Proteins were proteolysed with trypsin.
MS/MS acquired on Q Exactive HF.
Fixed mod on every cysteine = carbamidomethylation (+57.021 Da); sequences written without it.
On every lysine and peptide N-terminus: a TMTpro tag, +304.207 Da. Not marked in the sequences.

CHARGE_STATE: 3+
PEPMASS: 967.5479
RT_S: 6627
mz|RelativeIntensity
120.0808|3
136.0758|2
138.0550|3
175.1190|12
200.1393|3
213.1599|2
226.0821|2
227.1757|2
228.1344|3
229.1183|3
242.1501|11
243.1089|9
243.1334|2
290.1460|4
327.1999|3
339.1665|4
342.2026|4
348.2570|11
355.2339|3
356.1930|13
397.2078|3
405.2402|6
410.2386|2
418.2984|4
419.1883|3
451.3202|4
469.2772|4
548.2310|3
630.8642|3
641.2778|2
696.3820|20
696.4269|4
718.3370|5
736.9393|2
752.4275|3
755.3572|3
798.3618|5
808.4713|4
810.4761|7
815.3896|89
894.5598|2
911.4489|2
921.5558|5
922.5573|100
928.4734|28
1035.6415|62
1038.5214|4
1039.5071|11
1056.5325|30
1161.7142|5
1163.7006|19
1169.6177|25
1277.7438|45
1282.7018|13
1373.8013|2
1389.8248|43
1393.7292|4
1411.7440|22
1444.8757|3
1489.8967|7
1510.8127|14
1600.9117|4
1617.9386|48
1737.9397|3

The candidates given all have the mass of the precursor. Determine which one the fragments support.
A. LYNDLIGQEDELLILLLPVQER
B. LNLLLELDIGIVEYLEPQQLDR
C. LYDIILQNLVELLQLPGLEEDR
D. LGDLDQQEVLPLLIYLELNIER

C: LYDIILQNLVELLQLPGLEEDR. Matches among the b and y ions: 2 for A, 3 for B, 19 for C and 2 for D.

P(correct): 99%
Fragment assignments: 922.56 is b5+, 815.39 is y7+, 1035.64 is b6+, 1277.74 is b8+, 1056.53 is y9+, 928.47 is y8+, 1169.62 is y10+, 1411.74 is y12+, 1163.70 is b7+, 1510.81 is y13+, 1282.70 is y11+, 356.19 is internal LQN, 175.12 is y1+, 242.15 is internal LQ, 1039.51 is y9-NH3+, 243.11 is internal QN, 1489.90 is b10+, 718.34 is y6+, 798.36 is y7-NH3+, 1038.52 is y9-H2O+, 418.30 is b1+, 290.15 is y2+, 1393.73 is y12-H2O+, 342.20 is internal DII, 469.28 is internal ILQN, 327.20 is internal NLV, 419.19 is y3+, 228.13 is internal NL, 548.23 is y4+, 355.23 is internal ILQ, 397.21 is internal PGLE, 1737.94 is y15+, 200.14 is internal NL-CO, 229.12 is internal DI, 1373.80 is b9-NH3+, 213.16 is internal LV, 136.08 is imm(Y), 911.45 is y8-NH3+, 227.18 is internal II, 243.13 is internal EL, 641.28 is internal PGLEED, 894.56 is a5+